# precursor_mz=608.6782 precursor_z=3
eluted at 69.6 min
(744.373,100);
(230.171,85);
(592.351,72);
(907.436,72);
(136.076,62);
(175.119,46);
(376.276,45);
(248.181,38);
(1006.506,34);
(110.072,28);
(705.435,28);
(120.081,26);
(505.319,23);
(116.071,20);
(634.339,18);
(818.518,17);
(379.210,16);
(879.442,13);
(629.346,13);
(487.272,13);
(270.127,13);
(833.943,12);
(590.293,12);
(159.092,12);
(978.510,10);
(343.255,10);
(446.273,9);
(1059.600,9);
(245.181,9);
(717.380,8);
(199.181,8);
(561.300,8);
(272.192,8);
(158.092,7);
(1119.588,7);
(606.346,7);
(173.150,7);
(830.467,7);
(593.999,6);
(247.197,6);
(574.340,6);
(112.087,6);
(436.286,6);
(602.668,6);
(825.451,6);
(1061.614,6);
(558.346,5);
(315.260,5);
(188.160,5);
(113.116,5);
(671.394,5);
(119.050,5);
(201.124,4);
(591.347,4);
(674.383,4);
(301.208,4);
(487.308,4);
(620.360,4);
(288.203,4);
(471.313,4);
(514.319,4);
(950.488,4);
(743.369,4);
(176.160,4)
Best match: [+229.1629]-LGNDDYVLLSEK[+229.1629]
Chance of being right: 99%
Chemical formula: C76[13C]8H136N16[15N]2O26
Monoisotopic mass: 1823.0082 Da
Intensity explained: 59%
Bonds covered: 10 of 11
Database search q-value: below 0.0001
Fragment ions: Y immonium (136.076) | int. LS (201.124) | intact tag (230.171) | a1+ (315.260) | b1+ (343.255) | y1+ (376.276) | y2-H2O+ (487.308) | y2+ (505.319) | b3+ (514.319) | y3-H2O+ (574.340) | y3+ (592.351) | precursor-H2O+++ (602.668) | b4+ (629.346) | y4+ (705.435) | b5+ (744.373) | y5+ (818.518) | a6+ (879.442) | b6+ (907.436) | a7+ (978.510) | b7+ (1006.506) | b8+ (1119.588)

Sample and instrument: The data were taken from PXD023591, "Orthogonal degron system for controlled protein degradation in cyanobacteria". Species of origin: Synechococcus elongatus PCC 7942 = FACHB-805. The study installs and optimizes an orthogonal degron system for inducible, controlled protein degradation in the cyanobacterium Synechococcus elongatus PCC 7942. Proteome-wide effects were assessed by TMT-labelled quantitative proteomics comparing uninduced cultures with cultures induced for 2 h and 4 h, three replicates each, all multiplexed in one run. The sample: strain: PCC 7942; method: TMT labelling, nanoLC-MS/MS Q Exactive HF-X, HCD DDA; mixed conditions: uninduced, 2 h induced, 4 h induced degron system (3 replicates each). Peptides were generated by digestion with trypsin.